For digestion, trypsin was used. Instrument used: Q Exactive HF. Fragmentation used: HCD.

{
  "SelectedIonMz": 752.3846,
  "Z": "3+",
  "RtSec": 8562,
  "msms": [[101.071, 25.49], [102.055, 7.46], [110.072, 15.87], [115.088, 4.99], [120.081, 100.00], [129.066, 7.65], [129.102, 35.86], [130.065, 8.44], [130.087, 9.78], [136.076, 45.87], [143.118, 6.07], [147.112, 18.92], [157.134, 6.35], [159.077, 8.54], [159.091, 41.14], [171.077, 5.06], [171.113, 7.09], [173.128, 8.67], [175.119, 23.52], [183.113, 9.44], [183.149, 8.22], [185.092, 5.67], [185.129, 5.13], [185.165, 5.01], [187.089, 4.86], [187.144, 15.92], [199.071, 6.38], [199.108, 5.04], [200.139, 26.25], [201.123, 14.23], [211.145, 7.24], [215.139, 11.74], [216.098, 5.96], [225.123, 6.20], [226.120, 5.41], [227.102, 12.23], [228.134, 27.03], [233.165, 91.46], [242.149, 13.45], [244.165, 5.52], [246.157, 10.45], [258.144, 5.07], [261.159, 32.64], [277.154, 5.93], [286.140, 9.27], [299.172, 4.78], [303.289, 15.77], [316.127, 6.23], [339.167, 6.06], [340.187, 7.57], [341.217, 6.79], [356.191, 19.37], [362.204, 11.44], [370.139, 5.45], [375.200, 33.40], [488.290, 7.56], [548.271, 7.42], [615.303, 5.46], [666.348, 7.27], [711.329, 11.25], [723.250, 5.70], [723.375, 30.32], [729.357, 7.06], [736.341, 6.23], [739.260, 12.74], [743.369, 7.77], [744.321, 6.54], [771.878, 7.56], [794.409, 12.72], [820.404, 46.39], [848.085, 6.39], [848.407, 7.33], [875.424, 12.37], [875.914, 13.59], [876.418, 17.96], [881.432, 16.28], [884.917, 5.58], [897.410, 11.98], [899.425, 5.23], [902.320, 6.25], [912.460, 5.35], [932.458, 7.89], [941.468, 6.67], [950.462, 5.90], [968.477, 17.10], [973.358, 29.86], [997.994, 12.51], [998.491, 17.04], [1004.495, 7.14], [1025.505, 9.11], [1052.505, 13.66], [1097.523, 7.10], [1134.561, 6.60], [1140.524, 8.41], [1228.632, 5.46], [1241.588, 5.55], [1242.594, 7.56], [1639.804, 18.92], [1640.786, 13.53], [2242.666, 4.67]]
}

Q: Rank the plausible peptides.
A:
  FINLQPSTLTDKWYGESQK: high, 99%

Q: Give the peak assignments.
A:
Imm-Q: 101.071
Imm-E: 102.055
Imm-F: 120.081
y1-18: 129.102
y1-17: 130.087
Imm-Y: 136.076
y1: 147.112
Imm-W: 159.091
internal-PS: 185.092
internal-TL-28: 187.144
internal-IN-28: 200.139
internal-TL: 215.139
internal-SQ: 216.098
internal-QP: 226.120
internal-IN: 228.134
a2: 233.165
internal-LQ: 242.149
y2-17: 258.144
b2: 261.159
internal-PST: 286.140
internal-INL: 341.217
internal-NLQ: 356.191
y3: 362.204
b3: 375.200
b4: 488.290
y5: 548.271
internal-PSTLTD: 615.303
y6: 711.329
y13^2+: 771.878
y14^2+: 820.404
y15-18^2+: 875.424
y15-17^2+: 875.914
y15-17^2+ iso1: 876.418
y7: 897.410
y16-17^2+: 932.458
y17^2+: 997.994
y17^2+ iso1: 998.491
y8: 1025.505
y9: 1140.524
y10: 1241.588
y10 iso1: 1242.594
y14: 1639.804

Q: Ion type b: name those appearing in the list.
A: b2, b3 and b4.

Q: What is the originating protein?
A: Outer mitochondrial transmembrane helix translocase (ATAD1, Q8NBU5), residues 154 to 172.

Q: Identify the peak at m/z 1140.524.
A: The signal at m/z 1140.524 is annotated y9: the last 9 residues (DKWYGESQK), charge 1+.

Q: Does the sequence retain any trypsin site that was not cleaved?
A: Yes; the enzyme missed 1, after K12.